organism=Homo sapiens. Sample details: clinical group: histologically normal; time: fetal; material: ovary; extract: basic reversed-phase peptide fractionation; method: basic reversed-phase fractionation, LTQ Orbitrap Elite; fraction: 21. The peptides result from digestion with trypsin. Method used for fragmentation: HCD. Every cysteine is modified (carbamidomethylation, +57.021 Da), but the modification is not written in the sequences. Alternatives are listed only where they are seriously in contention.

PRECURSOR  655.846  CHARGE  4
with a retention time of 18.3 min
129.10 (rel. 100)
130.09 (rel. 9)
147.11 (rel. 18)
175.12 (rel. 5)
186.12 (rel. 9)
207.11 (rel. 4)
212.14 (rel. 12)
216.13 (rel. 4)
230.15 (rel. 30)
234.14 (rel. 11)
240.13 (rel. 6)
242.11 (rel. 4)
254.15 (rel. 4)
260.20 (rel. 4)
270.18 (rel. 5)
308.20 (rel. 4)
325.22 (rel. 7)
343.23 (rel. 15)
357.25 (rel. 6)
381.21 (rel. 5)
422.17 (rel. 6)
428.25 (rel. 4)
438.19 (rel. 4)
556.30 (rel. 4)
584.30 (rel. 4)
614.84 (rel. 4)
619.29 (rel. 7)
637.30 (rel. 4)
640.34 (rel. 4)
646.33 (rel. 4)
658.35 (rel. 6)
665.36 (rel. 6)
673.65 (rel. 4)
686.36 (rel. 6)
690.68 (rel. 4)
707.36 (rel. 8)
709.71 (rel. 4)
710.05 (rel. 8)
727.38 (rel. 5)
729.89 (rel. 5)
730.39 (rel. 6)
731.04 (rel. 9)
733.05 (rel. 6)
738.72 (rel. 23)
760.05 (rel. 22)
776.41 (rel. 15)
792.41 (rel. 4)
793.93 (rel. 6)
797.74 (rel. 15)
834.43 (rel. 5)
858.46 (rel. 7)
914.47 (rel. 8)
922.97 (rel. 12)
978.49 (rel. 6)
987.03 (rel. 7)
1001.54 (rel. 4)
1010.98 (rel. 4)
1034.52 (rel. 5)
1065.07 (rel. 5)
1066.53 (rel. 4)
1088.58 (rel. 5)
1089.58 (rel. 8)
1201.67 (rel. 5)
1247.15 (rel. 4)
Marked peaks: y1 +K 147.11 | y2 +I 260.20 | y8 1001.54 | y9 +S 1088.58 | y10 +L 1201.67 | y11²⁺ +Q 665.36 | y12²⁺ +E 729.89 | y13²⁺ +K 793.93 | y14²⁺ +E 858.46 | y15²⁺ +E 922.97 | y16²⁺ +K 987.03 | y16³⁺ 658.35 | y17³⁺ +M(+15.99) 707.36 | y18³⁺ +A 731.04 | y19³⁺ +S 760.05 | y20³⁺ +I 797.74 | b2 +TK 230.15 | b3 +I 343.23 | b9 1034.52 | b11²⁺ +KE 646.33 | y1-H2O 129.10 | y1-NH3 130.09 | y15-NH3²⁺ 914.47 | y16-NH3²⁺ 978.49 | b2-H2O 212.14 | b3-H2O 325.22 | y12²⁺ isotope 730.39
Peptide: TKISAM(+15.99)KEEKEQLSAERQEQIK [0.99]
PTMs: oxidation on M6 | Formula: C109H190N32O40S | Theoretical neutral mass: 2619.3538 Da | Share of listed intensity explained: 61% | Neutral mass: 2619.355 Da